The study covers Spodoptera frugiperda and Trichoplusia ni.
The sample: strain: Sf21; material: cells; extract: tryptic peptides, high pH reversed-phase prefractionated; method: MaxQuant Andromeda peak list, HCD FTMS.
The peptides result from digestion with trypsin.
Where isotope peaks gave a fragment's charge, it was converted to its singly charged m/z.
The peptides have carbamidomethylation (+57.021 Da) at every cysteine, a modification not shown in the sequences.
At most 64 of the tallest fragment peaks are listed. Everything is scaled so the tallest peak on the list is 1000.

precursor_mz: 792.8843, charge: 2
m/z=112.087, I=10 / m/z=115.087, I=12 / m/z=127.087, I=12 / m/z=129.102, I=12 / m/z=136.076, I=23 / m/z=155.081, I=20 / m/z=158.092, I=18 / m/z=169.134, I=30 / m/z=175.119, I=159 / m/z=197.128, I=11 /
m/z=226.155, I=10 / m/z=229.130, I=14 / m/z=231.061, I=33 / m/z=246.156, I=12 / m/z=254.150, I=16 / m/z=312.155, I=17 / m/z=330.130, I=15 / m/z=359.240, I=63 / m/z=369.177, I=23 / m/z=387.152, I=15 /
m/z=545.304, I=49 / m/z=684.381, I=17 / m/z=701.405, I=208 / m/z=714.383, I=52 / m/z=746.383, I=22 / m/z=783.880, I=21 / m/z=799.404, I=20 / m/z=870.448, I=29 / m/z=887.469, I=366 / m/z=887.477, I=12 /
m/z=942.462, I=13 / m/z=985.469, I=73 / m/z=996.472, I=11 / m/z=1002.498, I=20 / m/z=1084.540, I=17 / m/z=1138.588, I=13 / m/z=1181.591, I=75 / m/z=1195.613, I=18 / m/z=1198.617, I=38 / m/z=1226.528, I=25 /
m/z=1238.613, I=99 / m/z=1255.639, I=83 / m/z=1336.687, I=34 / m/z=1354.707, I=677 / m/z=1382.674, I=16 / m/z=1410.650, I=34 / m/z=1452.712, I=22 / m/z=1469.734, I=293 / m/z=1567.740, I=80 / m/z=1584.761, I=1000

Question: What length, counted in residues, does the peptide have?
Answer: 15 residues in total.

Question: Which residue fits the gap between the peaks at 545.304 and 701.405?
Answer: Here the gap is 156.101, a match for arginine (R) with its residue mass of 156.101.

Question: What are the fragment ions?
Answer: 1584.76 parent; 1354.71 y13; 887.47 y8; 1469.73 y14; 701.41 y6; 175.12 y1; 1238.61 y12-NH3; 1255.64 y12; 1181.59 y11-NH3; 985.47 y9-NH3; 359.24 y3; 545.30 y5; 1198.62 y11; 1336.69 y13-H2O; 1410.65 b14; 231.06 b2; 169.13 internal PV-CO; 870.45 y8-NH3; 1226.53 b12; 369.18 internal DVGP; 1452.71 y14-NH3; 783.88 parent-H2O^2; 1002.50 y9; 155.08 internal GP; 799.40 y7-NH3; 158.09 y1-NH3; 1084.54 y10-NH3; 312.16 internal PVD; 684.38 y6-NH3; 254.15 internal VGP; 330.13 b3; 387.15 b4; 229.13 y2-NH3; 246.16 y2; 127.09 internal GP-CO; 197.13 internal PV; 112.09 Imm-R-NH3

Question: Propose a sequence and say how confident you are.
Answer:
1. DDVGPVDADRGELAR | high

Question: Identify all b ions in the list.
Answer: b2, b3, b4, b12 and b14.

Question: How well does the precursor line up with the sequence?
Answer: The error is +0.1 ppm, given a calculated m/z of 792.8843.